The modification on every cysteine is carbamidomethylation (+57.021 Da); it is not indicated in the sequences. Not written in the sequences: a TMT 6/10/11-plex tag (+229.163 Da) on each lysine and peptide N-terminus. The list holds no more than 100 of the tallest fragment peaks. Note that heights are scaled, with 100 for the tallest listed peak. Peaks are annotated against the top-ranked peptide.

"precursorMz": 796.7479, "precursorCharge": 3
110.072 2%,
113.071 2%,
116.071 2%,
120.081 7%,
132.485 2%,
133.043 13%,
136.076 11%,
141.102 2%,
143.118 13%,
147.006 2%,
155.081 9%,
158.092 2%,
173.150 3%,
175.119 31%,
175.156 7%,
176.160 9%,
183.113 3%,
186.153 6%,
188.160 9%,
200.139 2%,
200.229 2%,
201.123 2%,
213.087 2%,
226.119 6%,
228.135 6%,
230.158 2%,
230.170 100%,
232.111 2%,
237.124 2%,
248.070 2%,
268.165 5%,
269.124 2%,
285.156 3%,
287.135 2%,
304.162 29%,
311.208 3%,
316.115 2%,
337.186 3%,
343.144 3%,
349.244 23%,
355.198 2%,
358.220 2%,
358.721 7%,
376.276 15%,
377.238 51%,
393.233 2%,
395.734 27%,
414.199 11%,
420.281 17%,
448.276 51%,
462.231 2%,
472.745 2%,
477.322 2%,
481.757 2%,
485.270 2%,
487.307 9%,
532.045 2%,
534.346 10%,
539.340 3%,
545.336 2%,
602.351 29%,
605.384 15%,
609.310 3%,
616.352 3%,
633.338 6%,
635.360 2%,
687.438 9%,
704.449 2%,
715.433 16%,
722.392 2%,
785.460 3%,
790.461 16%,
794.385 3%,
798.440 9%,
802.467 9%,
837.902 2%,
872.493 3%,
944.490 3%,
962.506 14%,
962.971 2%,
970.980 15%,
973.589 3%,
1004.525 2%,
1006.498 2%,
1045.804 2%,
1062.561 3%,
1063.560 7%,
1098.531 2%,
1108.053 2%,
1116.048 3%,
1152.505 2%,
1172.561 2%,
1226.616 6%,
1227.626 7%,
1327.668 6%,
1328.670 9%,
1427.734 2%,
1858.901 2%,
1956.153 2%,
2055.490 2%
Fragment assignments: 175.119 -> y1 +R, 304.162 -> y2 +E, 790.461 -> y4 +KE, 395.734 -> y4++, 481.757 -> y6++ +GD, 1063.560 -> y7 +T, 1226.616 -> y8 +Y, 1327.668 -> y9 +T, 970.980 -> y15++, 1006.498 -> y16++ +A, 377.238 -> b1 +F, 448.276 -> b2 +A, 602.351 -> b4 +PG, 715.433 -> b5 +L, 802.467 -> b6 +S, 962.506 -> b7 +C, 158.092 -> y1-NH3, 287.135 -> y2-NH3, 944.490 -> b7-H2O, 349.244 -> a1, 420.281 -> a2, 687.438 -> a5, 155.081 -> internal PG, 183.113 -> internal LS-H2O, 201.123 -> internal LS, 226.119 -> internal APG, 248.070 -> internal SC, 268.165 -> internal PGL, 355.198 -> internal PGLS, 487.307 -> internal KE, 616.352 -> internal KEE, 120.081 -> Imm-F, 133.043 -> Imm-C(cam), 136.076 -> Imm-Y, 230.170 -> cleaved tag, 1227.626 -> y8 isotope, 1328.670 -> y9 isotope
Ranking:
1. FAPGLSCVTYTGDKEER | very high, 99%
Mods: only the fixed ones
Chemical formula: C99[13C]8H168N24[15N]2O33S
Theoretical neutral mass: 2387.2197 Da
Bonds covered: 13 of 16
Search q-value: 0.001
Source protein: Chromodomain-helicase-DNA-binding protein 1-like (Chd1l, Q9CXF7)
Protein positions: 111-127
Measured neutral mass: 2387.222 Da
Order not shown by the fragments: P3-G4, G12-D13, K14-E15

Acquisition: The material is from Mus musculus. Conditions of this sample: strain: C57BL/6 background; material: tibialis anterior muscle; health: mixed: healthy and Duchenne muscular dystrophy models; multiplexed genotypes: wild type, mdx, mdx52 (3 mice each); fraction: IEF fraction 69. Digested with trypsin. Fragmentation by HCD; spectra measured on Q Exactive.